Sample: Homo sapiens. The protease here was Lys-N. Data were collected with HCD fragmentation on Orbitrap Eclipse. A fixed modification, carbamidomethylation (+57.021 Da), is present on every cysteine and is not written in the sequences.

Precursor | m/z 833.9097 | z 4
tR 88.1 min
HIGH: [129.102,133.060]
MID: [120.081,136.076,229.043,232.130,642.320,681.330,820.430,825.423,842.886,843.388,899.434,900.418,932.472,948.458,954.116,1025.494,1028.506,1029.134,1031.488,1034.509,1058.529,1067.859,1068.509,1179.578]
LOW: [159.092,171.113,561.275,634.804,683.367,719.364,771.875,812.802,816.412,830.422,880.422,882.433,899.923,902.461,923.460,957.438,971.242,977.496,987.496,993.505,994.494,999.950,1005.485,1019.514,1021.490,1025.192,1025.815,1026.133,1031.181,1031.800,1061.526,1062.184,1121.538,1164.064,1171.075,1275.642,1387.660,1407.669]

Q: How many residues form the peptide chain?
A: 30 amino acid residues.

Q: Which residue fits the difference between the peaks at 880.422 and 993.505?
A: The spacing of 113.083 matches leucine or isoleucine (L/I), whose residue mass is 113.084.

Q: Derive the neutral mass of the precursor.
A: The neutral mass is 3331.610 Da, from (m/z − 1.00728) × 4.

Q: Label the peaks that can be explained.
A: {"F immonium": 120.081, "y1": 133.060, "Y immonium": 136.076, "W immonium": 159.092, "y2": 232.130, "b9++": 561.275, "b10++": 634.804, "b6": 683.367, "y16-NH3++": 816.412, "b7": 820.430, "b14++": 842.886, "b14++ 13C": 843.388, "y9": 880.422, "y17++": 882.433, "b15++": 899.434, "y10": 993.505, "b27+++": 1005.485, "b28+++": 1034.509, "b18-H2O++": 1068.509, "b9": 1121.538, "y22++": 1164.064, "y12": 1179.578, "y13-NH3": 1275.642, "y14": 1407.669}

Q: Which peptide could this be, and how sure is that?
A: KISPEQHWDFTAEDLKDLGEIGRGAYGSVN, 99%